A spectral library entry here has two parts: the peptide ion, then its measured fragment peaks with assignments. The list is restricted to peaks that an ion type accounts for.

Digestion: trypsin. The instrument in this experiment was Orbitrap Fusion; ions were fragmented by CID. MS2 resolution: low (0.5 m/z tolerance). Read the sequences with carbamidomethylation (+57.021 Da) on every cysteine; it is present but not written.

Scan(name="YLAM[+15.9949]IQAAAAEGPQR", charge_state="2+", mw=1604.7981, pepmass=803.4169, data=[(457.26, 0.896, "y4"), (458.21, 0.219, "y4 M+1"), (586.35, 0.456, "y5"), (608.29, 0.284, "b5"), (657.38, 0.939, "y6"), (658.38, 0.284, "y6 M+1"), (728.34, 1.000, "y7"), (729.29, 0.209, "y7 M+1"), (736.46, 0.270, "b6"), (870.46, 0.394, "y9"), (871.43, 0.180, "y9 M+1"), (949.56, 0.449, "b9"), (998.54, 0.575, "y10"), (999.62, 0.153, "y10 M+1"), (1111.71, 0.339, "y11"), (1149.57, 0.232, "b11")])
Match confidence: 99%